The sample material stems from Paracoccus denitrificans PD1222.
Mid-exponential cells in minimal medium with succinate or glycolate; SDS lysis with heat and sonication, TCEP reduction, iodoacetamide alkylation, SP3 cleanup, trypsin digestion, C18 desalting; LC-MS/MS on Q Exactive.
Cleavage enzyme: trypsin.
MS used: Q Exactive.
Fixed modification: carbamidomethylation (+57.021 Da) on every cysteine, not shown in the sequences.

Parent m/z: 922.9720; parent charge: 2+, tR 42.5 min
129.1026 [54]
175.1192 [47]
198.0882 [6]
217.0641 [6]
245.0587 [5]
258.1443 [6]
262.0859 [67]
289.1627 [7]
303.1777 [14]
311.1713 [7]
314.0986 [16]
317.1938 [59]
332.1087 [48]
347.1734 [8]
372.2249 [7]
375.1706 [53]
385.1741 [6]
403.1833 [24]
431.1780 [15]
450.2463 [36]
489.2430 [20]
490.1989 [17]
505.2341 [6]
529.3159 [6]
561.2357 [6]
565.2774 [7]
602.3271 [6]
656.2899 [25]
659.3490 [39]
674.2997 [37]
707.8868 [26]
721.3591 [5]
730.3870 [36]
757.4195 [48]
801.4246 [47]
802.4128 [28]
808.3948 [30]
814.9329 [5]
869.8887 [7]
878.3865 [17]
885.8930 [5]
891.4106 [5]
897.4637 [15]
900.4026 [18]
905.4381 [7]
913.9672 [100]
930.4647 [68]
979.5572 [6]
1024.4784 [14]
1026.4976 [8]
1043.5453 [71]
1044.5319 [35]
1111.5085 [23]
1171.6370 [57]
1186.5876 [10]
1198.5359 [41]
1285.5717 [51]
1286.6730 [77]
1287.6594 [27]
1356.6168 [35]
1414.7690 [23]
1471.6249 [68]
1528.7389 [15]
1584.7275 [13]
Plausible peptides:
* ESDVKDKLEAAGLGDAAR (99%)
Molecular formula: C76H129N23O30
Calculated monoisotopic mass: 1843.9276 Da
Precursor mass error: +1.0 ppm
Explained intensity: 57%
Protein match: Malate dehydrogenase (Oxaloacetate-decarboxylating) (NADP(+)), Phosphate acetyltransferase (Pden_0848, A1B0B6)
Protein positions: 482-499
Residues whose order the peaks leave open: E1-S2, G14-D15
Fragment annotation: 175.1192 (y1) | 314.0986 (b3-H2O) | 317.1938 (y3) | 332.1087 (b3) | 372.2249 (KDK internal) | 403.1833 (a4) | 431.1780 (b4) | 489.2430 (y5) | 602.3271 (y6) | 656.2899 (b6-H2O) | 659.3490 (y7) | 674.2997 (b6) | 707.8868 (y14(2+)) | 730.3870 (y8) | 757.4195 (y15(2+)) | 801.4246 (y9) | 814.9329 (y16(2+)) | 897.4637 (b8-H2O) | 913.9672 (prec-H2O(2+)) | 930.4647 (y10) | 1043.5453 (y11) | 1044.5319 (b9) | 1171.6370 (y12) | 1186.5876 (b11) | 1286.6730 (y13) | 1414.7690 (y14) | 1528.7389 (b15)
Apparently also in the isolation window: M(ox)NIDASSSTDSGVDFGAR, 2+, precursor 923.40. Ions: 262.0859 (b2) | 303.1777 (y3) | 375.1706 (b3) | 450.2463 (y4) | 490.1989 (b4) | 561.2357 (b5) | 565.2774 (y5) | 721.3591 (y7) | 808.3948 (y8) | 1111.5085 (y11) | 1198.5359 (y12) | 1285.5717 (y13) | 1471.6249 (y15)